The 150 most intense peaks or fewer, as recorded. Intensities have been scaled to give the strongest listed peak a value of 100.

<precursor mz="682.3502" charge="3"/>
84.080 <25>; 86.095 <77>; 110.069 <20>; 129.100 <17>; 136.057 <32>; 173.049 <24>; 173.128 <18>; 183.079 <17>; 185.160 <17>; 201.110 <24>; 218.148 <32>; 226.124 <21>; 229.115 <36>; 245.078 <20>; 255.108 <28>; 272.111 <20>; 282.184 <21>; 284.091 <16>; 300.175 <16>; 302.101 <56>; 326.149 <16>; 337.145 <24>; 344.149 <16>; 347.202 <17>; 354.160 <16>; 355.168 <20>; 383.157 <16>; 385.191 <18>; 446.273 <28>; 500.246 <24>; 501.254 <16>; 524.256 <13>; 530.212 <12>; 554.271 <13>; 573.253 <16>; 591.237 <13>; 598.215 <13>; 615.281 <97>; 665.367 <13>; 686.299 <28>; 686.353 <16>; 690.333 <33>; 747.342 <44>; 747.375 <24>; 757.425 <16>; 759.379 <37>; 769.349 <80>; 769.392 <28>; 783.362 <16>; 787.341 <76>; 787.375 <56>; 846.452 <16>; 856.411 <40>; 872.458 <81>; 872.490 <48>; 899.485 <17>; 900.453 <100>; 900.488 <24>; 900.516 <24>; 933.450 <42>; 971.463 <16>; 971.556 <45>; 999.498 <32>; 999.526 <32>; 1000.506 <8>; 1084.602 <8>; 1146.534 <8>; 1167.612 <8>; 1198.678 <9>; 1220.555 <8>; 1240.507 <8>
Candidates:
1. DRVEDATLVLSVGDEVEAK	99%
Molecular formula: C86H145N23O34; Error: -1.8 ppm; Intensity explained: 38%; Cleavages seen: 10 of 18; Organism: Escherichia coli; Observed mass: 2044.029 Da; Order taken from the database: D1-E4, S11-V12, D14-E17, A18-K19
Fragment assignments: 900.453 is b8, 615.281 is b5, 769.349 is b7-H2O, 86.095 is imm. L/I, 787.341 is b7, 747.342 is y7, 933.450 is y9, 690.333 is y6, 999.498 is b9, 218.148 is y2, 255.108 is b2-NH3, 686.299 is b6, 84.080 is imm. K-NH3, 500.246 is b4, 501.254 is b4 13C, 1000.506 is b9 13C

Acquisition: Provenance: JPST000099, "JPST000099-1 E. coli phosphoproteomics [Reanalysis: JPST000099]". Organism: Escherichia coli. Recorded for this sample: extract: phosphopeptide enrichment. Protein cleavage by trypsin. Mass spectrometer used: TripleTOF 5600.